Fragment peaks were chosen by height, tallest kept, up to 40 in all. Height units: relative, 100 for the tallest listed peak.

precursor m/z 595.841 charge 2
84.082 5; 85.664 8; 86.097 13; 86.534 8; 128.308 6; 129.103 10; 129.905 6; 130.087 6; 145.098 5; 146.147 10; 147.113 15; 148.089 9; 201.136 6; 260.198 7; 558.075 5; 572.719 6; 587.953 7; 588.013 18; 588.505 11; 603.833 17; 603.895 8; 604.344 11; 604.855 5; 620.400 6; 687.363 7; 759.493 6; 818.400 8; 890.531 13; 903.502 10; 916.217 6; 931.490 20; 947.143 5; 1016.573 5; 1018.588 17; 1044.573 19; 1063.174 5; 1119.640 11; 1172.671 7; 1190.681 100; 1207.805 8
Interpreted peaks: 147.113 [y1] | 260.198 [y2] | 759.493 [y6] | 890.531 [y7] | 1018.588 [y8] | 1119.640 [y9] | 687.363 [b6] | 818.400 [b7] | 931.490 [b8] | 1044.573 [b9] | 129.103 [y1-H2O] | 130.087 [y1-NH3] | 145.098 [a2] | 1016.573 [a9] | 1190.681 [prec] | 84.082 [immonium K-NH3] | 86.097 [immonium L/I]
Suggested sequence: ATQMVRMILK (99%)
Mods: none; Formula: C51H95N15O13S2; Matched intensity: 58%; Bonds covered: 8 of 9; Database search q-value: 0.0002; Protein match: T-complex protein 1 subunit epsilon (CCT5, P48643); Position in protein: 520-529; Protein's organism: Homo sapiens

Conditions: Biological source: Homo sapiens. Tumor homogenized in CHAPS lysis buffer; MHC class I peptides immunoprecipitated with W6/32 antibody beads, dried; nano-LC C18 56-min gradient on Q Exactive HF, data-dependent top-20 MS/MS. Conditions of this sample: material: ovarian tumor tissue; clinical group: high-grade serous ovarian carcinoma; extract: MHC class I immunoprecipitated peptides (W6/32). There was no protease digestion in this experiment. Instrument | Q Exactive HF.